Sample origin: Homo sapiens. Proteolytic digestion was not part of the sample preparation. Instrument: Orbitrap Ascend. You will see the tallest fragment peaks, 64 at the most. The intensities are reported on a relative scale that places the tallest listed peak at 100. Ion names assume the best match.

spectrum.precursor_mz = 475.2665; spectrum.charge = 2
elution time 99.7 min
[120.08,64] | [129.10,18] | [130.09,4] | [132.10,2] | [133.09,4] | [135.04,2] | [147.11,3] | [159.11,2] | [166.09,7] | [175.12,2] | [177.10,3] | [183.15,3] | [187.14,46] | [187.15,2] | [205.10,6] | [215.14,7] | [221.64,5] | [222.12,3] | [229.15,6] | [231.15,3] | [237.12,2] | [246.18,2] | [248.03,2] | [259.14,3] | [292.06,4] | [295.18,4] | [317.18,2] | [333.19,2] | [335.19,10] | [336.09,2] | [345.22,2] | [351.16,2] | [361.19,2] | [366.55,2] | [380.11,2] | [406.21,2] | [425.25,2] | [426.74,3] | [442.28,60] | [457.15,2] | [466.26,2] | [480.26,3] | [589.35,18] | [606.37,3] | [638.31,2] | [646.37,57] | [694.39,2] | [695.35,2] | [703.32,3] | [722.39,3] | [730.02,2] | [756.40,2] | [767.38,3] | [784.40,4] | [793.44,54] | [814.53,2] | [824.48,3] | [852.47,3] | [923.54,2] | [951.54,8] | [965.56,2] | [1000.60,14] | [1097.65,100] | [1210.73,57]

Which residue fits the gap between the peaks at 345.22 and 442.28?
The separation is 97.06, consistent with proline (P) at residue mass 97.05.

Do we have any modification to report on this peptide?
No, none to report.

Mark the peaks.
175.12	y1 +R
345.22	y3 +LG
442.28	y4 +P
221.64	y4^2
589.35	y5 +F
295.18	y5^2
646.37	y6 +G
793.44	y7 +F
361.19	b4
425.25	y4-17
129.10	a2
333.19	a4
466.26	p-18^2
177.10	internal FG-28
205.10	internal FG
120.08	immonium F

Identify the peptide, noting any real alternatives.
GVFGFPLGR
Confidence in the match: very high
Alternatives: n/a
Apparently also in the isolation window: TILPGEIRIWVK (3+), giving y1 147.11, b2 215.14, y2 246.18, y6 814.53, y8 1000.60, y9 1097.65, y10 1210.73